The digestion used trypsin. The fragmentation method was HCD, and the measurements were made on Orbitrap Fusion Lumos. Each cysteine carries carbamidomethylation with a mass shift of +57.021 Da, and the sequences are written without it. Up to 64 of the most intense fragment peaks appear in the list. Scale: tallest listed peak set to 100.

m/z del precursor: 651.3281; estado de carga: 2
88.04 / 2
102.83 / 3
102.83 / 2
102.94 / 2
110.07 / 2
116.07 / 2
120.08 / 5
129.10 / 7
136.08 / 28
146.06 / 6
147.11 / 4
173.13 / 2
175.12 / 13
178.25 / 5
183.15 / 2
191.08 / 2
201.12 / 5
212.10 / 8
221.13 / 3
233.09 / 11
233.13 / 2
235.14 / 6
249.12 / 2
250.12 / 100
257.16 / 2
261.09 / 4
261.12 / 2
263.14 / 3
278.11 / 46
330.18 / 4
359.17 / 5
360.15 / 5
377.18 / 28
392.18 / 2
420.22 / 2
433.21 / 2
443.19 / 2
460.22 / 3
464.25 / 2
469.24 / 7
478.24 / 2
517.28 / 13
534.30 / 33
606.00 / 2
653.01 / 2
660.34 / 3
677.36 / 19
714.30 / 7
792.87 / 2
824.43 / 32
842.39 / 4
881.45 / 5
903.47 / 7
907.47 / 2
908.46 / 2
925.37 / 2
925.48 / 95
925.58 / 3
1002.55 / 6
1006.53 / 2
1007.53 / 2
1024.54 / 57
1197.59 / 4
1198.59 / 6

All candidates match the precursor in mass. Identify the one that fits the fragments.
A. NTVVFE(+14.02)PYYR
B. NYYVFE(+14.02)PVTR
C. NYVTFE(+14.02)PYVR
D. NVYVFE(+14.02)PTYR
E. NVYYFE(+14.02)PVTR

Choice C, NYVTFE(+14.02)PYVR. For the b and y ions, the match counts are 1 for A, 3 for B, 8 for C, 3 for D and 3 for E.

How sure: fairly confident
Matched peaks:
* 120.08 = immonium F
* 136.08 = immonium Y
* 173.13 = int VT-CO
* 175.12 = y1
* 201.12 = int VT
* 221.13 = int TF-CO
* 233.13 = int PY-CO
* 235.14 = int YV-CO
* 249.12 = int TF
* 250.12 = a2
* 257.16 = y2-NH3
* 261.09 = b2-NH3
* 261.12 = int PY
* 263.14 = int YV
* 278.11 = b2
* 330.18 = y5-H2O++
* 359.17 = b3-H2O
* 360.15 = b3-NH3
* 377.18 = b3
* 392.18 = int TFE(+14.02)
* 420.22 = y3-NH3
* 460.22 = b4-H2O
* 517.28 = y4-NH3
* 534.30 = y4
* 660.34 = y5-NH3
* 677.36 = y5
* 824.43 = y6
* 907.47 = y7-H2O
* 925.48 = y7
* 1006.53 = y8-H2O
* 1007.53 = y8-H2O 13C
* 1024.54 = y8